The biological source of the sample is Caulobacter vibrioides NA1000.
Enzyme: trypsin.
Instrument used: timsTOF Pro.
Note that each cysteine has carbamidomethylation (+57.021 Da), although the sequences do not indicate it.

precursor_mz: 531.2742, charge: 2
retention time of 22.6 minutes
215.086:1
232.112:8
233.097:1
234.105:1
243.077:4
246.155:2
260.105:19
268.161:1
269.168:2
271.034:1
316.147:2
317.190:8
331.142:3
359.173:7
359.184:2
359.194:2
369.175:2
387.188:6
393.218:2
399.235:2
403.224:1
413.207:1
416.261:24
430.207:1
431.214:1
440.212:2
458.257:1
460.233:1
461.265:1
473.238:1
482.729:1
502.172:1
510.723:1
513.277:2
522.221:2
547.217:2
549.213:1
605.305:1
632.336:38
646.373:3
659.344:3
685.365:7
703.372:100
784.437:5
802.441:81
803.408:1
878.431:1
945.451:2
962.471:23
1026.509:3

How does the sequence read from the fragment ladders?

Converting the precursor at m/z 531.2742 (2+) to neutral mass gives 1060.534 Da.

y ladder, read from the C-terminal end, beginning with water plus a proton (19.018):
y2 246.155: +227.137 = tentatively A + R, or L/I + N, or Q + V, order unknown
y3 317.190: +71.035 = A
y4 416.261: +99.071 = V
y6 632.336: +216.075 = tentatively D + T, or E + S, order unknown
y7 703.372: +71.036 = A
y8 802.441: +99.069 = V
y9 962.471: +160.030 = C(+57.02)
Subtract the last y ion from the whole peptide (MH+): 99.07 = V

For the b series, read from the N-terminus and start from a proton (1.007):
b2 260.105: +259.098 = tentatively C(+57.02) + V, or M + Q, order unknown
b3 359.173: +99.068 = V
b4 430.207: +71.034 = A

The steps fix VCVA[216.075]VA[227.137], where a mass stands for residues that they leave open.

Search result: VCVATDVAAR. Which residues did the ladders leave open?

216.075 = TD (calculated 216.075)
227.137 = AR (calculated 227.138)
Total: 1060.534 Da calculated, 1060.534 Da from the precursor.

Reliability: near certain
Annotated peaks:
| m/z | ion |
|---|---|
| 246.155 | y2 |
| 317.190 | y3 |
| 416.261 | y4 |
| 632.336 | y6 |
| 703.372 | y7 |
| 802.441 | y8 |
| 962.471 | y9 |
| 260.105 | b2 |
| 359.173 | b3 |
| 430.207 | b4 |
| 399.235 | y4-NH3 |
| 513.277 | y5-H2O |
| 685.365 | y7-H2O |
| 784.437 | y8-H2O |
| 945.451 | y9-NH3 |
| 232.112 | a2 |
| 316.147 | int TDV |
| 331.142 | int CVA |
| 387.188 | int VATD |